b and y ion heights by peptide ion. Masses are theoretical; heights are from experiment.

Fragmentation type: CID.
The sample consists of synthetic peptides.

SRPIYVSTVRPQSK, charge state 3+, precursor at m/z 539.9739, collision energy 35
m/z:171.100 abundance:1 id:b3^2
m/z:227.642 abundance:22 id:b4^2
m/z:234.145 abundance:9 id:y2
m/z:244.140 abundance:16 id:b2
m/z:309.174 abundance:6 id:b5^2
m/z:357.716 abundance:5 id:y6^2
m/z:358.708 abundance:17 id:b6^2
m/z:362.203 abundance:2 id:y3
m/z:402.224 abundance:8 id:b7^2
m/z:408.240 abundance:15 id:y7^2
m/z:451.756 abundance:29 id:y8^2
m/z:452.748 abundance:14 id:b8^2
m/z:454.277 abundance:31 id:b4
m/z:459.256 abundance:32 id:y4
m/z:501.291 abundance:9 id:y9^2
m/z:502.282 abundance:6 id:b9^2
m/z:580.333 abundance:30 id:b10^2
m/z:582.822 abundance:10 id:y10^2
m/z:615.357 abundance:27 id:y5
m/z:617.341 abundance:100 id:b5
m/z:628.859 abundance:2 id:b11^2
m/z:639.364 abundance:4 id:y11^2
m/z:687.891 abundance:49 id:y12^2
m/z:692.888 abundance:49 id:b12^2
m/z:714.426 abundance:34 id:y6
m/z:716.409 abundance:46 id:b6
m/z:736.404 abundance:87 id:b13^2
m/z:765.941 abundance:2 id:y13^2
m/z:803.441 abundance:10 id:b7
m/z:815.473 abundance:27 id:y7
m/z:902.505 abundance:58 id:y8
m/z:904.489 abundance:11 id:b8
m/z:1001.574 abundance:7 id:y9
m/z:1003.557 abundance:3 id:b9
m/z:1164.637 abundance:3 id:y10

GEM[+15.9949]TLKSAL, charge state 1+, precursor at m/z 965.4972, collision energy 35
m/z:334.107 abundance:6 id:b3
m/z:418.266 abundance:27 id:y4
m/z:435.154 abundance:6 id:b4
m/z:531.350 abundance:7 id:y5
m/z:548.238 abundance:67 id:b5
m/z:632.398 abundance:9 id:y6
m/z:676.333 abundance:10 id:b6
m/z:763.365 abundance:70 id:b7
m/z:779.433 abundance:17 id:y7
m/z:834.403 abundance:100 id:b8

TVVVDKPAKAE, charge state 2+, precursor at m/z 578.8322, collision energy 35
m/z:201.123 abundance:17 id:b2
m/z:219.098 abundance:4 id:y2
m/z:300.192 abundance:15 id:b3
m/z:347.193 abundance:3 id:y3
m/z:370.221 abundance:1 id:b7^2
m/z:379.706 abundance:2 id:y7^2
m/z:399.260 abundance:5 id:b4
m/z:405.740 abundance:4 id:b8^2
m/z:429.240 abundance:8 id:y8^2
m/z:469.787 abundance:7 id:b9^2
m/z:478.774 abundance:100 id:y9^2
m/z:505.306 abundance:15 id:b10^2
m/z:514.287 abundance:11 id:b5
m/z:515.282 abundance:22 id:y5
m/z:528.308 abundance:5 id:y10^2
m/z:642.382 abundance:3 id:b6
m/z:643.377 abundance:21 id:y6
m/z:739.435 abundance:3 id:b7
m/z:758.404 abundance:31 id:y7
m/z:810.472 abundance:6 id:b8
m/z:857.473 abundance:35 id:y8
m/z:938.567 abundance:12 id:b9
m/z:956.541 abundance:33 id:y9

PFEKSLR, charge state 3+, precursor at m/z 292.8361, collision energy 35
m/z:175.119 abundance:30 id:y1
m/z:188.121 abundance:24 id:y3^2
m/z:245.128 abundance:11 id:b2
m/z:252.169 abundance:19 id:y4^2
m/z:288.203 abundance:26 id:y2
m/z:316.690 abundance:7 id:y5^2
m/z:351.695 abundance:4 id:b6^2
m/z:374.171 abundance:19 id:b3
m/z:375.235 abundance:43 id:y3
m/z:390.224 abundance:100 id:y6^2
m/z:502.266 abundance:15 id:b4
m/z:503.330 abundance:13 id:y4

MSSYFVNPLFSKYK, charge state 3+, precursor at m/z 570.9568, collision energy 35
m/z:219.080 abundance:5 id:b2
m/z:441.758 abundance:3 id:y7^2
m/z:498.779 abundance:5 id:y8^2
m/z:525.303 abundance:2 id:y4
m/z:548.313 abundance:5 id:y9^2
m/z:616.244 abundance:1 id:b5
m/z:621.848 abundance:15 id:y10^2
m/z:672.372 abundance:6 id:y5
m/z:703.379 abundance:9 id:y11^2
m/z:746.895 abundance:100 id:y12^2
m/z:782.879 abundance:1 id:b13^2
m/z:790.411 abundance:46 id:y13^2
m/z:829.355 abundance:1 id:b7
m/z:882.508 abundance:2 id:y7

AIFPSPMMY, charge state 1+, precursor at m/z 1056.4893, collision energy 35
m/z:313.122 abundance:2 id:y2
m/z:516.282 abundance:2 id:b5
m/z:541.215 abundance:38 id:y4
m/z:628.247 abundance:3 id:y5
m/z:725.300 abundance:100 id:y6
m/z:744.375 abundance:10 id:b7
m/z:872.368 abundance:64 id:y7
m/z:875.415 abundance:39 id:b8

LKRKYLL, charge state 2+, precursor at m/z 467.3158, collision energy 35
m/z:245.186 abundance:4 id:y2
m/z:345.227 abundance:4 id:b5^2
m/z:398.287 abundance:2 id:b3
m/z:401.769 abundance:100 id:b6^2
m/z:410.774 abundance:34 id:y6^2
m/z:526.382 abundance:7 id:b4
m/z:536.344 abundance:2 id:y4
m/z:689.446 abundance:9 id:b5
m/z:692.445 abundance:6 id:y5
m/z:802.530 abundance:3 id:b6
m/z:820.540 abundance:2 id:y6

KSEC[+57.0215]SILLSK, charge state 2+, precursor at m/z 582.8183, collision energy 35
m/z:216.134 abundance:8 id:b2
m/z:234.145 abundance:19 id:y2
m/z:345.177 abundance:3 id:b3
m/z:347.229 abundance:11 id:y3
m/z:409.707 abundance:5 id:b7^2
m/z:460.313 abundance:10 id:y4
m/z:466.250 abundance:1 id:b8^2
m/z:505.208 abundance:3 id:b4
m/z:509.766 abundance:3 id:b9^2
m/z:518.771 abundance:4 id:y9^2
m/z:573.397 abundance:100 id:y5
m/z:660.429 abundance:10 id:y6
m/z:705.324 abundance:10 id:b6
m/z:818.408 abundance:18 id:b7
m/z:820.460 abundance:21 id:y7
m/z:931.492 abundance:38 id:b8
m/z:949.502 abundance:23 id:y8
m/z:1018.524 abundance:23 id:b9
m/z:1036.534 abundance:99 id:y9

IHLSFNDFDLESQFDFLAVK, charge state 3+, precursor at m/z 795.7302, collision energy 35
m/z:246.181 abundance:6 id:y2
m/z:251.150 abundance:2 id:b2
m/z:317.218 abundance:13 id:y3
m/z:364.234 abundance:2 id:b3
m/z:430.302 abundance:8 id:y4
m/z:484.266 abundance:4 id:y8^2
m/z:527.782 abundance:11 id:y9^2
m/z:545.254 abundance:13 id:b9^2
m/z:577.371 abundance:13 id:y5
m/z:592.303 abundance:8 id:y10^2
m/z:601.796 abundance:13 id:b10^2
m/z:648.845 abundance:14 id:y11^2
m/z:666.317 abundance:24 id:b11^2
m/z:692.398 abundance:29 id:y6
m/z:706.359 abundance:2 id:y12^2
m/z:709.833 abundance:16 id:b12^2
m/z:712.378 abundance:2 id:b6
m/z:773.862 abundance:47 id:b13^2
m/z:779.893 abundance:2 id:y13^2
m/z:827.405 abundance:5 id:b7
m/z:839.466 abundance:61 id:y7
m/z:847.396 abundance:27 id:b14^2
m/z:894.428 abundance:2 id:y15^2
m/z:904.910 abundance:16 id:b15^2
m/z:967.525 abundance:18 id:y8
m/z:967.962 abundance:9 id:y16^2
m/z:974.473 abundance:7 id:b8
m/z:978.444 abundance:21 id:b16^2
m/z:1011.478 abundance:2 id:y17^2
m/z:1034.986 abundance:40 id:b17^2
m/z:1054.557 abundance:65 id:y9
m/z:1068.020 abundance:5 id:y18^2
m/z:1070.505 abundance:44 id:b18^2
m/z:1089.500 abundance:21 id:b9
m/z:1120.039 abundance:100 id:b19^2
m/z:1183.599 abundance:20 id:y10
m/z:1202.584 abundance:15 id:b10
m/z:1296.683 abundance:2 id:y11
m/z:1331.627 abundance:13 id:b11
m/z:1411.710 abundance:2 id:y12
m/z:1418.659 abundance:1 id:b12

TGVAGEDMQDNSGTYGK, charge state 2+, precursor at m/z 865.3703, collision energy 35
m/z:258.145 abundance:5 id:b3
m/z:329.182 abundance:9 id:b4
m/z:367.198 abundance:24 id:y3
m/z:386.203 abundance:2 id:b5
m/z:468.245 abundance:10 id:y4
m/z:515.246 abundance:13 id:b6
m/z:525.267 abundance:26 id:y5
m/z:612.299 abundance:35 id:y6
m/z:630.273 abundance:25 id:b7
m/z:672.772 abundance:2 id:y12^2
m/z:701.283 abundance:4 id:y13^2
m/z:726.342 abundance:45 id:y7
m/z:736.802 abundance:65 id:y14^2
m/z:761.313 abundance:23 id:b8
m/z:786.336 abundance:15 id:y15^2
m/z:814.846 abundance:4 id:y16^2
m/z:841.369 abundance:75 id:y8
m/z:889.372 abundance:21 id:b9
m/z:969.427 abundance:56 id:y9
m/z:1004.399 abundance:31 id:b10
m/z:1100.468 abundance:52 id:y10
m/z:1118.442 abundance:13 id:b11
m/z:1205.474 abundance:16 id:b12
m/z:1215.495 abundance:96 id:y11
m/z:1262.495 abundance:4 id:b13
m/z:1344.537 abundance:24 id:y12
m/z:1363.543 abundance:10 id:b14
m/z:1401.559 abundance:100 id:y13
m/z:1472.596 abundance:32 id:y14
m/z:1526.606 abundance:22 id:b15
m/z:1583.628 abundance:4 id:b16

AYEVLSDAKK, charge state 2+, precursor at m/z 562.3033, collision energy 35
m/z:235.108 abundance:45 id:b2
m/z:275.208 abundance:3 id:y2
m/z:346.245 abundance:18 id:y3
m/z:364.150 abundance:48 id:b3
m/z:380.732 abundance:2 id:y7^2
m/z:445.253 abundance:36 id:y8^2
m/z:461.272 abundance:17 id:y4
m/z:463.219 abundance:26 id:b4
m/z:526.785 abundance:33 id:y9^2
m/z:548.304 abundance:76 id:y5
m/z:576.303 abundance:8 id:b5
m/z:661.388 abundance:100 id:y6
m/z:663.335 abundance:4 id:b6
m/z:760.456 abundance:81 id:y7
m/z:778.362 abundance:5 id:b7
m/z:849.399 abundance:6 id:b8
m/z:889.499 abundance:72 id:y8
m/z:977.494 abundance:2 id:b9

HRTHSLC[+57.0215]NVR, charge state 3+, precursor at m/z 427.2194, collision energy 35
m/z:175.119 abundance:11 id:y1
m/z:266.641 abundance:26 id:b4^2
m/z:274.187 abundance:11 id:y2
m/z:294.167 abundance:11 id:b2
m/z:310.157 abundance:47 id:b5^2
m/z:331.176 abundance:16 id:y5^2
m/z:366.699 abundance:37 id:b6^2
m/z:374.692 abundance:16 id:y6^2
m/z:388.230 abundance:26 id:y3
m/z:395.215 abundance:11 id:b3
m/z:443.222 abundance:11 id:y7^2
m/z:446.714 abundance:11 id:b7^2
m/z:493.745 abundance:11 id:y8^2
m/z:503.735 abundance:21 id:b8^2
m/z:532.274 abundance:42 id:b4
m/z:548.261 abundance:100 id:y4
m/z:553.270 abundance:26 id:b9^2
m/z:571.796 abundance:11 id:y9^2
m/z:661.345 abundance:32 id:y5
m/z:748.377 abundance:26 id:y6